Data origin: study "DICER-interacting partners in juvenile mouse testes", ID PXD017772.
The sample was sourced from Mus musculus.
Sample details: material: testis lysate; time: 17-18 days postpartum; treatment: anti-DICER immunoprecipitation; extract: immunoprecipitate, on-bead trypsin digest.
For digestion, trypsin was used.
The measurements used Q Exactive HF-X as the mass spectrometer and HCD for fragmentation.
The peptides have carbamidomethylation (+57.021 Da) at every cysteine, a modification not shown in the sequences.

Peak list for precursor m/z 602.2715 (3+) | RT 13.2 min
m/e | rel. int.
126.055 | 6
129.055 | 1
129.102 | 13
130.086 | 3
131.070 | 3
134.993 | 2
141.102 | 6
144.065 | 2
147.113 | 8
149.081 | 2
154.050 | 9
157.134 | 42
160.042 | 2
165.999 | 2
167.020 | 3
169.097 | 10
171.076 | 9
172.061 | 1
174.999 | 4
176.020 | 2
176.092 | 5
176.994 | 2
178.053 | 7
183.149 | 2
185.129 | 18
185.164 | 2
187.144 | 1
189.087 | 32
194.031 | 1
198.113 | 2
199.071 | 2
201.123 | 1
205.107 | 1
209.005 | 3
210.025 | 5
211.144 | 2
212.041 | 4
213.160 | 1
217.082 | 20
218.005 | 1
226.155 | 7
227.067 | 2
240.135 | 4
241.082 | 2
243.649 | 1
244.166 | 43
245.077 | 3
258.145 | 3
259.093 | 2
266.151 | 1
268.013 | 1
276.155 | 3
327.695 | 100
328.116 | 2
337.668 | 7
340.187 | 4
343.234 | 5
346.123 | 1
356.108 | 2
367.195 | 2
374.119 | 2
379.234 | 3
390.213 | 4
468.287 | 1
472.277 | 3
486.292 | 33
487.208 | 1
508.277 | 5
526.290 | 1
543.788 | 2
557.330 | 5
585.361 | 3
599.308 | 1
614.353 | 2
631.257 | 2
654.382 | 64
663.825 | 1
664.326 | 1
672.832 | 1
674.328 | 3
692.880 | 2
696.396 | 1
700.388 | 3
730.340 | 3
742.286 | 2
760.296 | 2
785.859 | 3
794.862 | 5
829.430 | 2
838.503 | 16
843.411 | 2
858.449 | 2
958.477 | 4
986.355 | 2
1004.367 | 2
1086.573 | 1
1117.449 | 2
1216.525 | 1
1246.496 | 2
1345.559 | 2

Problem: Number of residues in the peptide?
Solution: The peptide is 15 residues long.

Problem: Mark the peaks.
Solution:
147.11  y1 +K
244.17  y2 +P
343.23  y3 +V
472.28  y4 +E
585.36  y5 +I
700.39  y6 +D
829.43  y7 +E
958.48  y8 +E
1086.57  y9 +K
543.79  y9++
672.83  y11++ +EE
730.34  y12++ +D
794.86  y13++ +E
217.08  b2 +SE
346.12  b3 +E
129.10  y1-H2O
130.09  y1-NH3
226.16  y2-H2O
599.31  y10-H2O++
663.83  y11-H2O++
785.86  y13-H2O++
199.07  b2-H2O
328.12  b3-H2O
189.09  a2
356.11  internal EED-H2O
374.12  internal EED
664.33  y11-H2O++ isotope

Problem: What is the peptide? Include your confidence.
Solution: SEEDEEKEEDIEVPK, probability 99%

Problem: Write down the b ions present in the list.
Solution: b2 and b3.

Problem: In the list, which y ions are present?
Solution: y1, y2, y3, y4, y5, y6, y7, y8, y9, y11, y12 and y13.